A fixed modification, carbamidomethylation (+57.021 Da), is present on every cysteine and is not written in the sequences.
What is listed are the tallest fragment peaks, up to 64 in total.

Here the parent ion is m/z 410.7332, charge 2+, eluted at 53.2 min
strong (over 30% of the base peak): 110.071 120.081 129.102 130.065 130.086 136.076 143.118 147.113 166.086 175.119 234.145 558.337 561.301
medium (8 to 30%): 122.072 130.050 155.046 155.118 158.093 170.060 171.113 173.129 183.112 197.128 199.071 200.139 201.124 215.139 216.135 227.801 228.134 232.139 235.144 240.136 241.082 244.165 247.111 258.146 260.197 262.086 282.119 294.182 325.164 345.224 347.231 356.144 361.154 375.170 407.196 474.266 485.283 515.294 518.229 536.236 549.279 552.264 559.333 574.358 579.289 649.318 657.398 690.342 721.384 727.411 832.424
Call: VM[Oxidation]NLISK
Conf.: 99%
Modifications: oxidation on M2; Formula: C35H65N9O11S; Monoisotopic mass: 819.4524 Da; Protein: Hsc70-interacting protein (St13, Q99L47); Protein positions: 356-362; Order not shown by the fragments: none
Identified fragments: 147.113 [y1] | 234.145 [y2] | 347.231 [y3] | 574.358 [y5] | 721.384 [y6] | 247.111 [b2] | 361.154 [b3] | 129.102 [y1-H2O] | 130.086 [y1-NH3] | 216.135 [y2-H2O] | 183.112 [b2-CH4SO]

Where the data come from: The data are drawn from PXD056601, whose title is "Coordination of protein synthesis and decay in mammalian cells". The origin of the sample is Mus musculus. The proteins underwent trypsin digestion. Fragmentation by HCD; spectra measured on Orbitrap Exploris 480.